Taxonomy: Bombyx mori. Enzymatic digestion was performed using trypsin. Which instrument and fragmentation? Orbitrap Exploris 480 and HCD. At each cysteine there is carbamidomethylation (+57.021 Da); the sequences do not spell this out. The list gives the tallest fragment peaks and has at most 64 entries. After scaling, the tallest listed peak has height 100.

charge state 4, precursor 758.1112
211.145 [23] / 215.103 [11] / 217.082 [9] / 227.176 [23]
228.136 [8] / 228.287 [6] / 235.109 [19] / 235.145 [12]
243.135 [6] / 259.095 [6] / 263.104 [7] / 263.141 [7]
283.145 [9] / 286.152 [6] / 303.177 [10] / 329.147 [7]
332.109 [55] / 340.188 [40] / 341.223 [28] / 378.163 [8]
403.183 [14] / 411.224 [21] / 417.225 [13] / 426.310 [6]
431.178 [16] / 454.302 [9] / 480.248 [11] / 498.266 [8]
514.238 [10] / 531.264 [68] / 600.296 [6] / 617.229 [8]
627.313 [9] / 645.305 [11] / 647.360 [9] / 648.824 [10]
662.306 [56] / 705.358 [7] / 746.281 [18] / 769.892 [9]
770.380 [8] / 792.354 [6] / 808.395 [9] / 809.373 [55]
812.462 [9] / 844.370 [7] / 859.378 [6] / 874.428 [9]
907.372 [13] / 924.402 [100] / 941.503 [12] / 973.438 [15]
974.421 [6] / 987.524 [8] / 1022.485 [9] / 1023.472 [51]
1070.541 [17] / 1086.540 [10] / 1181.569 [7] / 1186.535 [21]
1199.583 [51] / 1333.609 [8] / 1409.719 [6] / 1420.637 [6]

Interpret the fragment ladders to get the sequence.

The precursor ion at m/z 758.1112 carries charge 4+, so its neutral mass is 3028.416 Da.

y series (read from the C-terminus; start 19.018, water plus a proton):
y2 303.177: +284.159 = a mass that would fit Q + R
y3 417.225: +114.048 = N
y4 531.264: +114.039 = N
y5 662.306: +131.042 = M
y6 809.373: +147.067 = F
y7 924.402: +115.029 = D
y8 1023.472: +99.070 = V
y9 1186.535: +163.063 = Y
y10 1333.609: +147.074 = F
y11 1420.637: +87.028 = S
From: last y ion; to: whole peptide (MH+); difference: 1608.79 = an unread stretch

b-ion series, N-terminus onward, starting at 1.007 (a proton):
b2 227.176: +226.169 = possibly L/I + L/I
b3 341.223: +114.047 = N
b4 454.302: +113.079 = L/I
b? 812.462: +358.160 = an unread stretch
b? 941.503: +129.041 = E
b? 1070.541: +129.038 = E
b? 1199.583: +129.042 = E
b? 1409.719: +210.136 = a mass that would fit L/I + P

Between the cleavages of b 1409.719 and y 1420.637, by the precursor mass: 200.07 = a mass that would fit A + E

These steps get as far as <gap 226.169>NL<gap 358.160>EEE<gap 210.136><gap 200.07>SFYVDFMNN<gap 284.159>, leaving the gaps open. Mass does not tell L from I, so L stands for either.

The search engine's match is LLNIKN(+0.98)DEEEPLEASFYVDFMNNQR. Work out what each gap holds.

LL weighs 226.168, for the gap of 226.169.
KN(+0.98)D weighs 358.149, for the gap of 358.160.
PL weighs 210.137, for the gap of 210.136.
EA weighs 200.080, for the gap of 200.07.
QR weighs 284.160, for the gap of 284.159.
The whole peptide comes to 3028.412 Da, against 3028.416 measured.

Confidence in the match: 95%
Peak assignments: 211.145 int(PL), 215.103 int(VD), 227.176 b2, 228.136 int(LN), 235.109 int(SF), 235.145 int(YV-CO), 243.135 int(LE), 259.095 int(EE), 263.104 int(DF), 263.141 int(YV), 286.152 y2-NH3, 303.177 y2, 340.188 int(EPL), 341.223 b3, 411.224 int(PLEA), 417.225 y3, 426.310 a4, 454.302 b4, 514.238 y4-NH3, 531.264 y4, 600.296 b10²⁺, 648.824 b11²⁺, 662.306 y5, 705.358 b12²⁺, 769.892 b13²⁺, 792.354 y6-NH3, 809.373 y6, 812.462 b7, 859.378 y21³⁺, 907.372 y7-NH3, 924.402 y7, 941.503 b8, 1023.472 y8, 1070.541 b9, 1181.569 b10-H2O, 1186.535 y9, 1199.583 b10, 1333.609 y10, 1409.719 b12, 1420.637 y11